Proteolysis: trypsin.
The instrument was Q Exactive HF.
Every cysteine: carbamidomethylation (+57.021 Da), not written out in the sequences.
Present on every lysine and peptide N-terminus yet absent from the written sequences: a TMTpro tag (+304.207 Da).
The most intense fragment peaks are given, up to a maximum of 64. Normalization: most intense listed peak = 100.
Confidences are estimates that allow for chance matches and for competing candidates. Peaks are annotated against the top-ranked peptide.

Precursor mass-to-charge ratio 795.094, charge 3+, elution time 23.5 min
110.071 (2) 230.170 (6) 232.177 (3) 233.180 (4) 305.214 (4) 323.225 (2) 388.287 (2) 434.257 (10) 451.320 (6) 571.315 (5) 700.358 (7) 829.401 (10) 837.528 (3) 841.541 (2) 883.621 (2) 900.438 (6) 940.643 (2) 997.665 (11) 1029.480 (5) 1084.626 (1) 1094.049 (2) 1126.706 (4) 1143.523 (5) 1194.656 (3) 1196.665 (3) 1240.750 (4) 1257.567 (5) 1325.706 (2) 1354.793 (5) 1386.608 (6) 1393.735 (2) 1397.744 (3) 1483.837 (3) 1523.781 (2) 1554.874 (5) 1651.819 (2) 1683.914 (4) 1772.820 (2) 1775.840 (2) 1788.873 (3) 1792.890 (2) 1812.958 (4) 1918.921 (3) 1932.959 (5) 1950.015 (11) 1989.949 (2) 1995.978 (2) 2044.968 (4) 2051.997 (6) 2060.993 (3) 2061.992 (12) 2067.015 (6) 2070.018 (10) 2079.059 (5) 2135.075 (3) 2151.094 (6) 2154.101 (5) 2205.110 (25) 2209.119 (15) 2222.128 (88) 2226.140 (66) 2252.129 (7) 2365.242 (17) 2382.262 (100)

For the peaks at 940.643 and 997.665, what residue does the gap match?
gap=57.022; residue=glycine (G); residue mass=57.021

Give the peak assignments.
- y1 +K, 451.320
- y2 +K, 883.621
- y3 +G, 940.643
- y4 +G, 997.665
- y5 +E, 1126.706
- y6 +N, 1240.750
- y7 +N, 1354.793
- y8 +E, 1483.837
- y9 +A, 1554.874
- y10 +E, 1683.914
- y11 +E, 1812.958
- y12 +H, 1950.015
- b1 +E, 434.257
- b2 +H, 571.315
- b3 +E, 700.358
- b4 +E, 829.401
- b5 +A, 900.438
- b6 +E, 1029.480
- b7 +N, 1143.523
- b8 +N, 1257.567
- b9 +E, 1386.608
- b12 +GGK, 1932.959
- imm H, 110.071
- intact tag, 305.214

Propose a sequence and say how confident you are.
EHEEAENNEGGKK, probability 0.99